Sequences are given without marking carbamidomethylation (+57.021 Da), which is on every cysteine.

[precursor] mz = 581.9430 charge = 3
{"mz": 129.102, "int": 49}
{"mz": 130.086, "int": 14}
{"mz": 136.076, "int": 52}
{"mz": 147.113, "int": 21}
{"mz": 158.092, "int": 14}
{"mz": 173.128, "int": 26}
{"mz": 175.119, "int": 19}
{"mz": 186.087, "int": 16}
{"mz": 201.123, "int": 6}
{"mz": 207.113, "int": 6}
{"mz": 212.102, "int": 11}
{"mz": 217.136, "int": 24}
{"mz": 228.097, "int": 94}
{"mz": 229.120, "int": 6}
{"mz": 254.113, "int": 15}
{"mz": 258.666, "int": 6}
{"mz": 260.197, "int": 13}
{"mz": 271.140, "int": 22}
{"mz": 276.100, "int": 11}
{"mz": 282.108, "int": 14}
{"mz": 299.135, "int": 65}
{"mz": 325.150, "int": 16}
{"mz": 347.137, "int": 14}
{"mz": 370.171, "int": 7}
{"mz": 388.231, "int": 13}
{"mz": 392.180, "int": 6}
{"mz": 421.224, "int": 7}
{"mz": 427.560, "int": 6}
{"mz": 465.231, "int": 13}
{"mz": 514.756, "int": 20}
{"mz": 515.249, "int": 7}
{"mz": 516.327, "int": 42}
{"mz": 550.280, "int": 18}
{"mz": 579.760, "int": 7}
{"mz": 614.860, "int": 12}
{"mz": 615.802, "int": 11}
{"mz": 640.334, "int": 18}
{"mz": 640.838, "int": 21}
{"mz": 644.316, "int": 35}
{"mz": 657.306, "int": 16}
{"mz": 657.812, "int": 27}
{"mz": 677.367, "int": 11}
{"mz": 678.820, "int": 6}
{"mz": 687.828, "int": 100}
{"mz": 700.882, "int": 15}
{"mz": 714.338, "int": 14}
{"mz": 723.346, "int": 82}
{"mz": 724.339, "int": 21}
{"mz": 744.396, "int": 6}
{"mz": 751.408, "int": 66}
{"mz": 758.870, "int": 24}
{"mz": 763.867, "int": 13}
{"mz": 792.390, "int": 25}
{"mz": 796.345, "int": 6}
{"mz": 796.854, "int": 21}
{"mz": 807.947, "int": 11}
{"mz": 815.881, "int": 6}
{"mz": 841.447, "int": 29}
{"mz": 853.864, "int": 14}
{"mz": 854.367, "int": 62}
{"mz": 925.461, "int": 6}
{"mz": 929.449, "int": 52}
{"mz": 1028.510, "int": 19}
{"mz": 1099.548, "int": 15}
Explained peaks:
147.11,y_1+
260.20,y_2+
677.37,y_5+
792.39,y_6+
929.45,y_7+
465.23,y_7++
1028.51,y_8+
514.76,y_8++
1099.55,y_9+
550.28,y_9++
615.80,y_10++
644.32,y_11++
687.83,y_12++
723.35,y_13++
758.87,y_14++
815.88,y_15++
228.10,b_2+
299.14,b_3+
370.17,b_4+
129.10,y_1-H2O+
130.09,y_1-NH3+
678.82,y_12-H2O++
714.34,y_13-H2O++
282.11,b_3-NH3+
271.14,a_3+
158.09,int NA-CO
186.09,int NA
276.10,int SGM
347.14,int ASGM
Top hit: (+42.01)-ANAASGMAVHDECKLK (confident)
Modifications: acetylation on the N-terminus
Chemical formula: C71H118N22O25S2
Error: -0.5 ppm
Intensity explained: 56%
Residues whose order the peaks leave open: E12-K14

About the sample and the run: Enzyme: trypsin. Instrument of acquisition: Q Exactive HF.